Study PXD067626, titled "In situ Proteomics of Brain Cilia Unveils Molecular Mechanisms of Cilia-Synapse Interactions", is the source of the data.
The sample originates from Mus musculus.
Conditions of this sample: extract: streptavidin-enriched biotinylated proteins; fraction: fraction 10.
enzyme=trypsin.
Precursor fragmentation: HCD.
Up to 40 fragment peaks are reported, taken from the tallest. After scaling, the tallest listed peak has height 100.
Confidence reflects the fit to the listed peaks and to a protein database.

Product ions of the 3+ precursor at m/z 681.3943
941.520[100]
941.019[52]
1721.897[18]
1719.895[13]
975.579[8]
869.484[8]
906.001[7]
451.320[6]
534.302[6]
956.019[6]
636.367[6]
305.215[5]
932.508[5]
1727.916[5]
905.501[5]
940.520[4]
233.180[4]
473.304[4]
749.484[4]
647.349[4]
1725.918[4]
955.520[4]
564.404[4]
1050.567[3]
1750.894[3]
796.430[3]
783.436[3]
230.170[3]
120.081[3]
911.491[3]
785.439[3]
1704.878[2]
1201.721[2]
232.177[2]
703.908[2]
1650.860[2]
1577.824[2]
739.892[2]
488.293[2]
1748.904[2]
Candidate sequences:
- [TMTpro]-PAYFQRPENALK[TMTpro]	99%
Monoisotopic mass: 2041.1606 Da
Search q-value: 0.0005
Protein: Eukaryotic translation initiation factor 3 subunit A (Eif3a, P23116)
Protein's organism: Mus musculus
Measured neutral mass: 2041.161 Da
Stretches of unproven order: P1-A2, P7-E8, N9-A10
Ions assigned:
- y6, 975.58
- y1, 451.32
- b6++, 534.30
- b3, 636.37
- whole tag, 305.22
- b2, 473.30
- y4, 749.48
- b8++, 647.35
- y2, 564.40
- b6-NH3, 1050.57
- b11++, 796.43
- b4, 783.44
- immonium F, 120.08
- b5, 911.49
- y10++, 785.44
- y9++, 703.91
- b10++, 739.89
- y6++, 488.29